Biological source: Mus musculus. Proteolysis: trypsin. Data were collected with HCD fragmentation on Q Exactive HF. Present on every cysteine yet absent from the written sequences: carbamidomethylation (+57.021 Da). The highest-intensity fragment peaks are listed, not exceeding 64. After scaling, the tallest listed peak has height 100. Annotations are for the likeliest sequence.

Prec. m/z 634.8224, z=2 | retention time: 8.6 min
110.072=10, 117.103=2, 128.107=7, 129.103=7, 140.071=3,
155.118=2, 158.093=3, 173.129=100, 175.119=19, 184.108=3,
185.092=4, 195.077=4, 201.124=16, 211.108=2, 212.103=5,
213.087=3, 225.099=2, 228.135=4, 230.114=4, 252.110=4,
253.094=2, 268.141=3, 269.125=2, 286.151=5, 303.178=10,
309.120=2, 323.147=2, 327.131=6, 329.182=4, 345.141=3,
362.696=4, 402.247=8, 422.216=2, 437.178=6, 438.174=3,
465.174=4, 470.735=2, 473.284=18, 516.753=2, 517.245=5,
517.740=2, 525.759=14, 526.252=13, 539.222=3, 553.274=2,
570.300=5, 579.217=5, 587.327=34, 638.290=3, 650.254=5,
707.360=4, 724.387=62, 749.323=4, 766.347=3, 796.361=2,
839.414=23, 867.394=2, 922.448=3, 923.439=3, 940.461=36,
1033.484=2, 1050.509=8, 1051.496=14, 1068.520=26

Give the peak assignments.
a2 (173.129), y6 (724.387), y8 (940.461), y5 (587.327), y9 (1068.520), y7 (839.414), y1 (175.119), y4 (473.284), b2 (201.124), y9-H2O 2+ (525.759), y9-NH3 (1051.496), y9-NH3 2+ (526.252), Imm-H (110.072), y2 (303.178), y9-H2O (1050.509), y3 (402.247), QTD-H2O internal (327.131), QT-H2O internal (212.103), y2-NH3 (286.151), y5-NH3 (570.300), b3 (329.182), y6 2+ (362.696), VQ internal (228.135), HN internal (252.110), QT internal (230.114), y6-NH3 (707.360), y8-H2O (922.448), QTD internal (345.141), y1-NH3 (158.093), y8-NH3 (923.439), DHNA internal (438.174), HNAV internal (422.216), b8 (867.394), b7 (796.361), y8 2+ (470.735), DH internal (253.094), DH-CO internal (225.099), HNA internal (323.147)

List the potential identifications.
TVQTDHNAVQR
Posterior probability: 0.99

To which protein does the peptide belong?
AP-1 complex subunit gamma-1 (Ap1g1, P22892), residues 335 to 345.

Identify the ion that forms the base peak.
For m/z 173.129, the assignment is a2: the first 2 residues (TV), charge 1+, minus CO.

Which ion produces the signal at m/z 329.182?
The signal at m/z 329.182 is annotated b3: the first 3 residues (TVQ), charge 1+.

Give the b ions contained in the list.
b2, b3, b7 and b8.